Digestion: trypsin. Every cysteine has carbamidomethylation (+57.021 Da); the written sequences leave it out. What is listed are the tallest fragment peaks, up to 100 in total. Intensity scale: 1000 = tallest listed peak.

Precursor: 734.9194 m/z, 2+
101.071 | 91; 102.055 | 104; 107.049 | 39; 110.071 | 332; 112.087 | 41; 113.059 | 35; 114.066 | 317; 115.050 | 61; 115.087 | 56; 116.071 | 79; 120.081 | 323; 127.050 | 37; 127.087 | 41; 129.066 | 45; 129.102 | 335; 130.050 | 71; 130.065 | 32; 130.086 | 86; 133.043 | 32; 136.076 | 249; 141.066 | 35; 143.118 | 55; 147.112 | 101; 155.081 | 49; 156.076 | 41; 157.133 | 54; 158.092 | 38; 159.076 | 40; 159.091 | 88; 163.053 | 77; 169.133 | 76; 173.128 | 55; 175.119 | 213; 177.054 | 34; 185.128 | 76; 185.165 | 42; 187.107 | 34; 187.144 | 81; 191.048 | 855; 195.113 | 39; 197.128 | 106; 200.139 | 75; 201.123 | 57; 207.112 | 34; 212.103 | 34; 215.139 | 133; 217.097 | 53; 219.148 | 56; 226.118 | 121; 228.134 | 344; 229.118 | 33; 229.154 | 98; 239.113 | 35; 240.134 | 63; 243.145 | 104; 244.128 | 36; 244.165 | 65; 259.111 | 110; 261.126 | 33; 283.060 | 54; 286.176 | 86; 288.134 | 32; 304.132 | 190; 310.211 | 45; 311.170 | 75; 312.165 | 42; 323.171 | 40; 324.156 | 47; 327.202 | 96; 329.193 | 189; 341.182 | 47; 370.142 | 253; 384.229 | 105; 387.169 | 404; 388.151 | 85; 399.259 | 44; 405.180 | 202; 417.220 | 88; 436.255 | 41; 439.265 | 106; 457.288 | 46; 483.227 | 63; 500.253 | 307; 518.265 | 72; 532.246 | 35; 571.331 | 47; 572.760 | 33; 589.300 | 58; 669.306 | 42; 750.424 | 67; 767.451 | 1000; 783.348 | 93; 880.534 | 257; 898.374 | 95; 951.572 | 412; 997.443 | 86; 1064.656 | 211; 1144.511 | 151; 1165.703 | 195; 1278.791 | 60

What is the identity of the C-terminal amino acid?
Arginine (R).

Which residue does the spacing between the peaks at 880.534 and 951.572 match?
The peaks are 71.038 apart, matching alanine (A) with residue mass 71.037.

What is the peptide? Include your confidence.
(+43.01)-M(+15.99)ITLAIPVNKPGR
Conf.: high

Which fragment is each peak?
767.451 y7 | 191.048 b1 | 951.572 y9 | 387.169 b3-H2O | 500.253 b4-H2O | 880.534 y8 | 175.119 y1 | 1064.656 y10 | 405.180 b3 | 1165.703 y11 | 304.132 b2 | 329.193 y3 | 215.139 int IT | 197.128 int PV | 439.265 int PVNK | 384.229 y7++ | 243.145 int NK | 286.176 int TLA | 187.144 int IT-CO | 163.053 a1 | 169.133 int PV-CO | 185.128 int LA | 311.170 int PVN | 518.265 b4 | 750.424 y7-NH3 | 240.134 b2-CH4SO | 1278.791 y12 | 589.300 b5 | 157.133 int LA-CO | 155.081 int PG | 571.331 y5 | 341.182 b3-CH4SO | 457.288 y4 | 310.211 int IPV | 399.259 int ITLA | 312.165 y3-NH3 | 127.087 int PG-CO | 112.087 imm. R-NH3 | 158.092 y1-NH3

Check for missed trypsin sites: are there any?
No missed sites.

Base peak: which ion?
The peak at m/z 767.451 is y7: the last 7 residues (PVNKPGR), charge 1+.

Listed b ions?
b1, b2, b3, b4 and b5.

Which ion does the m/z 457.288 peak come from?
That peak, m/z 457.288, is y4: the last 4 residues (KPGR), charge 1+.